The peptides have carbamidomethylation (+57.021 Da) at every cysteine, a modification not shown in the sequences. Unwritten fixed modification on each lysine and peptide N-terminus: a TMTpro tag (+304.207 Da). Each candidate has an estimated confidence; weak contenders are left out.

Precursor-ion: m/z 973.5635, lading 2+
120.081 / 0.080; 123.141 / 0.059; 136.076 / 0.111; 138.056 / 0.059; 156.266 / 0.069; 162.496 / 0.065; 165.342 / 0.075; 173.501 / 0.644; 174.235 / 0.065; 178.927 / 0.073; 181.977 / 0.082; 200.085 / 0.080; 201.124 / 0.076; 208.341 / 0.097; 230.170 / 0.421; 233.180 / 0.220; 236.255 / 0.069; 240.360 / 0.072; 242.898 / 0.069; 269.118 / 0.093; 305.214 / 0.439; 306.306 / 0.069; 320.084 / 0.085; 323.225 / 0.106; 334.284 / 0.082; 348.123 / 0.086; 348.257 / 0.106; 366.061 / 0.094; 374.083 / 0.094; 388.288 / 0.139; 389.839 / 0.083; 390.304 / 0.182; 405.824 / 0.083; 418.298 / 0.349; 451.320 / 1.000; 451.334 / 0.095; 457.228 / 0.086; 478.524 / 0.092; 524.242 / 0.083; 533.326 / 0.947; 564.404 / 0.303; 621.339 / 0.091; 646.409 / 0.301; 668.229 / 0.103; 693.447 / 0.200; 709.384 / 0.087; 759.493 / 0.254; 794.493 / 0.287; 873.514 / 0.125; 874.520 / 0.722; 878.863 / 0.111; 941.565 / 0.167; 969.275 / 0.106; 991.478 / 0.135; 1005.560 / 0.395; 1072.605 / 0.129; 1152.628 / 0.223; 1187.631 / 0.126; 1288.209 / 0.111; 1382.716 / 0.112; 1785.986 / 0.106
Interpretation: LDILDMFTEIK [secure, 99%]
Chemical formula: C77[13C]14H150N14[15N]4O25S; Monoisotopic mass: 1945.1091 Da; Share of listed intensity explained: 57%; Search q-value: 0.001; From protein: Adenylosuccinate synthetase isozyme 2 (Adss2, A6JGD7); Position in protein: 363-373; Residues whose order the peaks leave open: none
Fragment assignments: 120.081 is imm(F), 305.214 is intact tag, 390.304 is a(1), 418.298 is b(1), 451.320 is y(1), 457.228 is internal DILD, 533.326 is b(2), 564.404 is y(2), 646.409 is b(3), 693.447 is y(3), 759.493 is b(4), 794.493 is y(4), 874.520 is b(5), 941.565 is y(5), 1005.560 is b(6), 1072.605 is y(6), 1152.628 is b(7), 1187.631 is y(7), 1382.716 is b(9)

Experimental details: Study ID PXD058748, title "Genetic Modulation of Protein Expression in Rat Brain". The specimen is from Rattus norvegicus. Sample conditions: material: whole brain. Peptides were produced with trypsin as the protease. Fragmentation was carried out by HCD, with Orbitrap Fusion as the instrument.